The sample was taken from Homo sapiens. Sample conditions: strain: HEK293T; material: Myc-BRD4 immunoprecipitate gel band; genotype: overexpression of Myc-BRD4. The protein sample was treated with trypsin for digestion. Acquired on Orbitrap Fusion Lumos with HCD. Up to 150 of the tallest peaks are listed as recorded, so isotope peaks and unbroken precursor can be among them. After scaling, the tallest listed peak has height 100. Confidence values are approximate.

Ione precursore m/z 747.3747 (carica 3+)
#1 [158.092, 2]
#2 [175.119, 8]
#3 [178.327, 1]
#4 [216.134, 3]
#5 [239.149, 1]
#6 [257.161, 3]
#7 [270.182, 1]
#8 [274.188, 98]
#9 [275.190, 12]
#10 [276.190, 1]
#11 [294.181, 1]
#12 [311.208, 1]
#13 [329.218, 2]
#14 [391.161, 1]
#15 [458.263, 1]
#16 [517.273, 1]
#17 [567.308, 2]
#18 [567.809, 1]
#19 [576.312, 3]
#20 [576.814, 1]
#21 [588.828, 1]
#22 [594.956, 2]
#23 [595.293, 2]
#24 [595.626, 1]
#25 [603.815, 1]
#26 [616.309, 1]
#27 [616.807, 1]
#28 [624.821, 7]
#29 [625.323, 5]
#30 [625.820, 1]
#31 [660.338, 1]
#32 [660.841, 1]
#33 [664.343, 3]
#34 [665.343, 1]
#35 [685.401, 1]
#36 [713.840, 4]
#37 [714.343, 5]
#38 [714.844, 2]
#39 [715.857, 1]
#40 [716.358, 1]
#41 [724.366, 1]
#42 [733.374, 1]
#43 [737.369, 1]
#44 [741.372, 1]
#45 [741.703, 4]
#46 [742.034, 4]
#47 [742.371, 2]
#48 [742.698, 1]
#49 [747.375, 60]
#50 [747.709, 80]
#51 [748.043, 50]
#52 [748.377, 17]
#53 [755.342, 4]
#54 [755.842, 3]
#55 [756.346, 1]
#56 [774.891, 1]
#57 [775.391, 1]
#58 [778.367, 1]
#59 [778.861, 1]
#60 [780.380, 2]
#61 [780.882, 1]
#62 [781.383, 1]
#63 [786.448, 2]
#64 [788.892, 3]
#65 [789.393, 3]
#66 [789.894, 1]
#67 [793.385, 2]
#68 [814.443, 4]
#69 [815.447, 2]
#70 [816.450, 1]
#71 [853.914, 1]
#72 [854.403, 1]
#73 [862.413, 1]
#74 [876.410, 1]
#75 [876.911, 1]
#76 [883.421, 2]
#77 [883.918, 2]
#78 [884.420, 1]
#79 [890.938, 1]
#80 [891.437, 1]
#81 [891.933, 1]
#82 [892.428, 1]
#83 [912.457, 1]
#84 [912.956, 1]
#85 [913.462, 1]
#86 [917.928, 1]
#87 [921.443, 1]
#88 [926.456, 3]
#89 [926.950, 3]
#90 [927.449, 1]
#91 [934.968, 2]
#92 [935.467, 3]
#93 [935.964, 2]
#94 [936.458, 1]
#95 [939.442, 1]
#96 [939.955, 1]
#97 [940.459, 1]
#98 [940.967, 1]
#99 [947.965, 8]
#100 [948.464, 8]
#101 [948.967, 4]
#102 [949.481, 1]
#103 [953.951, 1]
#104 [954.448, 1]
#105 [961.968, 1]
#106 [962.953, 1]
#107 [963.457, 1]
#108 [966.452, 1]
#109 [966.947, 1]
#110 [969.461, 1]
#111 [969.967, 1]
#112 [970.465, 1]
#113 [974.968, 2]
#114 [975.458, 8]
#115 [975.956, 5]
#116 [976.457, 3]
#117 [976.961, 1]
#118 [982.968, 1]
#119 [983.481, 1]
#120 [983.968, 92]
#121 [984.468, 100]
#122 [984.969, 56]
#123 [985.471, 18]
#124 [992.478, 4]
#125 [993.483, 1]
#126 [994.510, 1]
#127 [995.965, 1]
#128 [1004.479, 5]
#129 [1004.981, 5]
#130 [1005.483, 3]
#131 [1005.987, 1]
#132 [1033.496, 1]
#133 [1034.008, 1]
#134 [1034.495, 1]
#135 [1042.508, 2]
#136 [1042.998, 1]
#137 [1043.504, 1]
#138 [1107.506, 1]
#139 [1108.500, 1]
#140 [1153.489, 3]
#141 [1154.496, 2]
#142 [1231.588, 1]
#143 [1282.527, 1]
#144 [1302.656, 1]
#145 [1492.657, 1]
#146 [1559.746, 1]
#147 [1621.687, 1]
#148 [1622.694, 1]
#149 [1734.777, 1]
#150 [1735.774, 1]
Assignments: 175.119 (y1+ +R); 274.188 (y2+ +V); 517.273 (y5+ +GAD); 664.343 (y6+ +F); 793.385 (y7+ +E); 921.443 (y8+ +Q); 992.478 (y9+ +A); 1107.506 (y10+ +D); 713.840 (y12++ +YR); 778.367 (y13++ +E); 216.134 (b2+ +SK); 329.218 (b3+ +L); 458.263 (b4+ +E); 685.401 (b6+ +AR); 814.443 (b7+ +E); 567.308 (b9++ +YR); 624.821 (b10++ +D); 660.338 (b11++ +A); 724.366 (b12++ +Q); 788.892 (b13++ +E); 890.938 (b15++ +FG); 926.456 (b16++ +A); 983.968 (b17++ +D); 1033.496 (b18++ +V); 158.092 (y1-NH3+); 257.161 (y2-NH3+); 975.458 (y9-NH3+); 883.421 (y15-NH3++); 1004.479 (y17-NH3++); 311.208 (b3-H2O+); 616.309 (b10-NH3++); 1302.656 (b11-NH3+); 715.857 (b12-NH3++); 1559.746 (b13-NH3+); 780.380 (b13-NH3++); 853.914 (b14-NH3++); 974.968 (b17-H2O++); 786.448 (a7+); 741.372 (parent-H2O+++); 741.703 (parent-NH3+++); 747.375 (parent+++); 391.161 (int FGAD); 275.190 (y2+ 13C); 567.809 (b9++ 13C); 616.807 (b10-NH3++ 13C); 625.323 (b10++ 13C); 625.820 (b10++ 13C2); 660.841 (b11++ 13C); 665.343 (y6+ 13C); 714.343 (y12++ 13C); 714.844 (y12++ 13C2); 716.358 (b12-NH3++ 13C); 742.034 (parent-NH3+++ 13C); 742.371 (parent-NH3+++ 13C2); 747.709 (parent+++ 13C); 748.043 (parent+++ 13C2); 748.377 (parent+++ 13C3); 780.882 (b13-NH3++ 13C); 781.383 (b13-NH3++ 13C2); 789.393 (b13++ 13C); 789.894 (b13++ 13C2); 815.447 (b7+ 13C); 816.450 (b7+ 13C2); 883.918 (y15-NH3++ 13C); 884.420 (y15-NH3++ 13C2); 891.437 (b15++ 13C); 891.933 (b15++ 13C2); 892.428 (b15++ 13C3); 926.950 (b16++ 13C); 927.449 (b16++ 13C2); 976.457 (y9-NH3+ 13C); 984.468 (b17++ 13C); 984.969 (b17++ 13C2); 985.471 (b17++ 13C3); 993.483 (y9+ 13C); 1004.981 (y17-NH3++ 13C); 1005.483 (y17-NH3++ 13C2); 1005.987 (y17-NH3++ 13C3); 1108.500 (y10+ 13C)
Suggested sequence: SKLEAREYRDAQEFGADVR
Confidence: confident, 99%
Modifications: none
Molecular formula: C95H150N30O33
Cleavages seen: 15 of 18
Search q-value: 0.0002
Organism: Homo sapiens